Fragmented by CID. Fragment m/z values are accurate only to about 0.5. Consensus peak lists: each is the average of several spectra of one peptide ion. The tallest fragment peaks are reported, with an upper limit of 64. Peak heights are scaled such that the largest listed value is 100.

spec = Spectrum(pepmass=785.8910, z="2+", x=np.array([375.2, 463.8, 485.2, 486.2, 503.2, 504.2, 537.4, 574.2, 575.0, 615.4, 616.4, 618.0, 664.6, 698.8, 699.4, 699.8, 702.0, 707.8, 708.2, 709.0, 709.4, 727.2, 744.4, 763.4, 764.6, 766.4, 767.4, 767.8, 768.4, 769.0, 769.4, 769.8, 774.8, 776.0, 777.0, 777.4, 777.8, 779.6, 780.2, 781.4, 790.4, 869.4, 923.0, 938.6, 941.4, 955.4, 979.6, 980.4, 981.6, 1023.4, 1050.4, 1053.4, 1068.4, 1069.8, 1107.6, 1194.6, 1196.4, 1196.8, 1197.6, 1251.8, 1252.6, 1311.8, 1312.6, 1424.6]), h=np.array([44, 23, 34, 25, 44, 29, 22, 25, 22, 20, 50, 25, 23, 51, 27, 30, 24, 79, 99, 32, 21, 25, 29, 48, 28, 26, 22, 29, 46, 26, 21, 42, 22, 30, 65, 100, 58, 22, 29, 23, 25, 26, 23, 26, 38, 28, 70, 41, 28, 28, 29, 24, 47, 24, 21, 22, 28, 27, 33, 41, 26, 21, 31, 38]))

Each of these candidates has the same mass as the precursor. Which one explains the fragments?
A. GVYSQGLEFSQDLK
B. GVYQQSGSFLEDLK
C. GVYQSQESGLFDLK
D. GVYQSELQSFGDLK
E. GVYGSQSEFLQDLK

Best fit: E
b and y ions matched: 10 for A, 8 for B, 7 for C, 8 for D and 15 for E.

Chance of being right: 0.99
Annotated peaks:
y3 +DLK	375.2
y4 +Q	503.2
y5 +L	616.4
y6 +F	763.4
y8 +SE	979.6
y9 +Q	1107.6
y10 +S	1194.6
y11 +G	1251.8
y12²⁺ +Y	708.2
b9	955.4
b10 +L	1068.4
b11 +Q	1196.4
b13 +DL	1424.6
b6-H2O	574.2
b8-H2O	790.4
b10-H2O	1050.4
prec-H2O²⁺	777.0
y6 13C	764.6
y8 13C	980.4